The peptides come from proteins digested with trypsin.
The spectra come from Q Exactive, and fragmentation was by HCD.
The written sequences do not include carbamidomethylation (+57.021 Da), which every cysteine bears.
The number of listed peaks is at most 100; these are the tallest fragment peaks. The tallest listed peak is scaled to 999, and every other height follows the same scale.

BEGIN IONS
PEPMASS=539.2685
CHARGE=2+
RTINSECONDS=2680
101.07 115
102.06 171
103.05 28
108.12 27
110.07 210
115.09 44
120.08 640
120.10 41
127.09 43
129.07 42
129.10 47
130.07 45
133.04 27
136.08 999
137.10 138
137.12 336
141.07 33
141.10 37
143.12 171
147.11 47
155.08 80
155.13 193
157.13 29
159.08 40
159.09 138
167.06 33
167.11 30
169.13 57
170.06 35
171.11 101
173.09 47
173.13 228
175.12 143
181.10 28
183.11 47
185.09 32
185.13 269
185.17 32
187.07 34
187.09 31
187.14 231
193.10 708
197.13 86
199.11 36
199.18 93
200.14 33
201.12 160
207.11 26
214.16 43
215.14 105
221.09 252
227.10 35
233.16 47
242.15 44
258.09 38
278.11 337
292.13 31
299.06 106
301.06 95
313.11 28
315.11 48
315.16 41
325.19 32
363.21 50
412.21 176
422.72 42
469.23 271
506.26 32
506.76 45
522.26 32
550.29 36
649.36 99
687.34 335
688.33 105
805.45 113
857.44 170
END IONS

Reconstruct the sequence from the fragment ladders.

Converting the precursor at m/z 539.2685 (2+) to neutral mass gives 1076.522 Da.

Stepping through the y ions from the C-terminus, beginning from water plus a proton (19.018):
y1 155.13: +136.11 = K(+8.01)
y2 315.16: +160.03 = C(+57.02)
y3 412.21: +97.05 = P
y4 469.23: +57.02 = G
y6 687.34: +218.11 = perhaps A + F (order unknown)
y8 857.44: +170.10 = perhaps A + V, or G + L/I (order unknown)
Subtract the last y ion from the whole peptide (MH+): 220.09 = perhaps G + Y (order unknown)

b series from the N-terminal end, starting value H+ (1.007):
b2 221.09: +220.08 = perhaps G + Y (order unknown)
b3 278.11: +57.02 = G

Joining the ladders at b 278.11 and y 687.34: 113.09 = L/I

From these steps alone: <220.08>GL<218.11>GPCK[Label:13C(6)15N(2)]. L = Leu or Ile.

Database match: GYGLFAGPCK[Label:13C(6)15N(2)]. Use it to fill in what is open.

GY accounts for the 220.08 gap (calc. 220.085).
FA accounts for the 218.11 gap (calc. 218.106).
The peptide's calculated mass is 1076.520 Da.

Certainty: 0.99
Ions assigned:
mz,ion
136.08,imm. Y
193.10,a2
120.08,imm. F
278.11,b3
137.12,y1-H2O
687.34,y6
469.23,y4
221.09,b2
155.13,y1
412.21,y3
143.12,internal GL-CO
857.44,y8
101.07,internal AG-CO
171.11,internal GL
155.08,internal GP
315.11,internal GPC
127.09,internal GP-CO
129.07,internal AG
315.16,y2
258.09,internal PC
133.04,imm. C(cam)